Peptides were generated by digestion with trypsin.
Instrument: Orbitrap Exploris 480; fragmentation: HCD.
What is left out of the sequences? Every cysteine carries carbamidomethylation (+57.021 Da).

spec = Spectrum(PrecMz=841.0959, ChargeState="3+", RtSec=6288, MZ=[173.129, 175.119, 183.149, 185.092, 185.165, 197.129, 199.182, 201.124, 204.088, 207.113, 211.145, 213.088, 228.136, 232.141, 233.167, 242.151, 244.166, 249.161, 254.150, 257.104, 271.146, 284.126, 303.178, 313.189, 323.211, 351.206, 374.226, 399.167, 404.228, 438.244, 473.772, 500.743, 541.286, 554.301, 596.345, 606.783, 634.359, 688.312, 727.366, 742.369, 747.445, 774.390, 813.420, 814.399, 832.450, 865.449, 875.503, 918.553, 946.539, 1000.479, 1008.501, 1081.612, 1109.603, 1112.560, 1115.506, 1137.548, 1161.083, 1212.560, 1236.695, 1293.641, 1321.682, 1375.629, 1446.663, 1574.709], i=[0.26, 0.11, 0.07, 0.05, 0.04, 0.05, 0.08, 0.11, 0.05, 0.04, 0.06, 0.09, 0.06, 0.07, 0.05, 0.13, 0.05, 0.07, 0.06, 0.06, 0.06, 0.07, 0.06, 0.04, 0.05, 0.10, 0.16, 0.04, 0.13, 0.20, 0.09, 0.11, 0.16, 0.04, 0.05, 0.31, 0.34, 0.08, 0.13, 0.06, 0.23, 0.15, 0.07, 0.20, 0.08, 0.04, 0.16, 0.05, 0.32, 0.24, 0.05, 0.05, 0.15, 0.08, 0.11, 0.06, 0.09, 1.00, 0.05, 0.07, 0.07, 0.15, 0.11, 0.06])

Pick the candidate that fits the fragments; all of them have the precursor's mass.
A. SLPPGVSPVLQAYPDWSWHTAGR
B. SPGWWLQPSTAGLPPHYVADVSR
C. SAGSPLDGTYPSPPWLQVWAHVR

A. In terms of matched b and y ions, the counts are 20 for A, 3 for B and 1 for C.

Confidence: very high, 99%
Matched peaks:
175.119	y1
232.141	y2
303.178	y3
404.228	y4
541.286	y5
271.146	y5²⁺
727.366	y6
814.399	y7
1000.479	y8
500.743	y8²⁺
1115.506	y9
1212.560	y10
606.783	y10²⁺
1375.629	y11
688.312	y11²⁺
1446.663	y12
1574.709	y13
1112.560	y20²⁺
1161.083	y21²⁺
774.390	y21³⁺
201.124	b2
173.129	a2
183.149	internal-LP-CO
185.092	internal-SP
197.129	internal-PV
211.145	internal-LP
213.088	internal-PD
242.151	internal-LQ
254.150	internal-PGV
313.189	internal-LQA
351.206	internal-PPGV
399.167	internal-PDW